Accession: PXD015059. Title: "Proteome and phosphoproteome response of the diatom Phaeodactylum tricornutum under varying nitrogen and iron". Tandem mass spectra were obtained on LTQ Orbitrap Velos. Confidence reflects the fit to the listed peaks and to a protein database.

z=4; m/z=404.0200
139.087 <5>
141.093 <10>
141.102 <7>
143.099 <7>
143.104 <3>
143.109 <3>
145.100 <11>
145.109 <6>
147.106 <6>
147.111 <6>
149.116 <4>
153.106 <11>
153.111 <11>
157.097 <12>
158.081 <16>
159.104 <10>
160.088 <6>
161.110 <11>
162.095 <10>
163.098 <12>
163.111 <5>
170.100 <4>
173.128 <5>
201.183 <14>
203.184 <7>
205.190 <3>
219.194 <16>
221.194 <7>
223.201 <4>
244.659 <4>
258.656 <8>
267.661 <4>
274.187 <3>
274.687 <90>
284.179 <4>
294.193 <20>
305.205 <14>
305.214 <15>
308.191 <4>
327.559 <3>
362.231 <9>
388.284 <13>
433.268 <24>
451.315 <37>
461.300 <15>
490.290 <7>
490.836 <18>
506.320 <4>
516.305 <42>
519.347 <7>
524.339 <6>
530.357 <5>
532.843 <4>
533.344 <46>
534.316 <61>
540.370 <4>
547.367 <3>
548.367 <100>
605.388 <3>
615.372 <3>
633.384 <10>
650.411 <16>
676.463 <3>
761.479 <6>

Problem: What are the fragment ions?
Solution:
451.315,y1
548.367,y2
274.687,y2++
490.836,y3++
327.559,y3+++
540.370,y4++
362.231,b1
433.268,b2
534.316,b3
633.384,b4
533.344,b5++
530.357,y2-H2O
516.305,b3-H2O
615.372,b4-H2O
524.339,b5-H2O++
506.320,a3
605.388,a4
305.214,cleaved tag

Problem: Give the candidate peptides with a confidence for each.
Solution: (itraq8)-GATVK(itraq8)PK(itraq8), confident, 99%

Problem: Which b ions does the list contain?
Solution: b1, b2, b3, b4 and b5.

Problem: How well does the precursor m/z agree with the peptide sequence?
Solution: The theoretical value, m/z 404.0183, yields a relative error of +4.3 ppm.

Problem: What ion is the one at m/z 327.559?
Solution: The peak at m/z 327.559 is assigned to y3+++, which represents the last 3 residues (KPK), charge 3+.